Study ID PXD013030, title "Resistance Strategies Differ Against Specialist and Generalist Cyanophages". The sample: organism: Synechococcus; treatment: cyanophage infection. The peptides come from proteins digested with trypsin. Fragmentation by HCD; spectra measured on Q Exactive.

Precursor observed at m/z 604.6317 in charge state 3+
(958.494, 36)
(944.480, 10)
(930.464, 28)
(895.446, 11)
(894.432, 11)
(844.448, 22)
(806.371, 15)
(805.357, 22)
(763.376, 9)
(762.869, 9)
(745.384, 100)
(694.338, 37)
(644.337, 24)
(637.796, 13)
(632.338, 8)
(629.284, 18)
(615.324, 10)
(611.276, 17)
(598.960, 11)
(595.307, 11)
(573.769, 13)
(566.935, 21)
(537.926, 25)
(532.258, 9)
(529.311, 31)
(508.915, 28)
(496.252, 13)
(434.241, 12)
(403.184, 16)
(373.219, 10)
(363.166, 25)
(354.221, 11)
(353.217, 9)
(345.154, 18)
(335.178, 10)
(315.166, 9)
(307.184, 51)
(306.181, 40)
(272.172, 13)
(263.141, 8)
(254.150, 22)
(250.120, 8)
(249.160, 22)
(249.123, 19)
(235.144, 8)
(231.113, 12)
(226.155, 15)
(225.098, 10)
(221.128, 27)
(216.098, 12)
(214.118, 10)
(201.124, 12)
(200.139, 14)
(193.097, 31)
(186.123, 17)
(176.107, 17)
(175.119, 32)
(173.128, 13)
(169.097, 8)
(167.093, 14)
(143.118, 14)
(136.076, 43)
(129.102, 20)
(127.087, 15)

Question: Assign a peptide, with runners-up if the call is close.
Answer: LSSHLQNNIH(+57.02)DFSSR 0.90

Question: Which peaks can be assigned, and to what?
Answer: 173.128 a2, 175.119 y1, 201.124 b2, 403.184 y6++, 496.252 y4, 508.915 y12+++, 537.926 y13+++, 566.935 y14+++, 573.769 y9++, 598.960 precursor-NH3+++, 611.276 y5, 629.284 y10-NH3++, 637.796 y10++, 694.338 y11++, 762.869 y12++, 763.376 b7-NH3, 805.357 y6, 894.432 b8